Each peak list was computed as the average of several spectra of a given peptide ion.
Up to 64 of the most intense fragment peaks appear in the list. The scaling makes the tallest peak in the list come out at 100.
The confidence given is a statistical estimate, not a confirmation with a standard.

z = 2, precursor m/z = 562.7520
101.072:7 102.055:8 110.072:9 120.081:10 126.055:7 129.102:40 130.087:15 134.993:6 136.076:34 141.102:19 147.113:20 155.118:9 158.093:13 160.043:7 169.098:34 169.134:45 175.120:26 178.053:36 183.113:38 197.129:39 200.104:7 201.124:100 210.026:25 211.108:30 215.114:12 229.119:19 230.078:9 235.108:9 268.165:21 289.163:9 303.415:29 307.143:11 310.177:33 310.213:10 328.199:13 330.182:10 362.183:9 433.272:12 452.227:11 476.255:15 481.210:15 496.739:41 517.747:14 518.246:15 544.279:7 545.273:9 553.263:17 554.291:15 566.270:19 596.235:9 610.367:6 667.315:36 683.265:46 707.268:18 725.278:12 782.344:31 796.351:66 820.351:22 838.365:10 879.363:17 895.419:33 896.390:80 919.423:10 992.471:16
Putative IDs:
  N(+0.98)LNDTNYNR (almost certain)
Chemical formula: C45H69N15O19; Theoretical neutral mass: 1123.4894 Da; Matched intensity: 31%; Source protein: Putative acyl-CoA thioester hydrolase YbhC (ybhC, P46130); Protein positions: 400-408; Stretches of unproven order: N1-L2
Fragment assignments:
| m/z | ion |
|---|---|
| 175.120 | y1 +R |
| 289.163 | y2 +N |
| 452.227 | y3 +Y |
| 566.270 | y4 +N |
| 667.315 | y5 +T |
| 782.344 | y6 +D |
| 896.390 | y7 +N |
| 229.119 | b2 +N(+0.98)L |
| 158.093 | y1-NH3 |
| 879.363 | y7-NH3 |
| 211.108 | b2-H2O |
| 201.124 | a2 |
| 136.076 | Imm-Y |

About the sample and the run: The sample material stems from Escherichia coli. Fragmentation was done with HCD.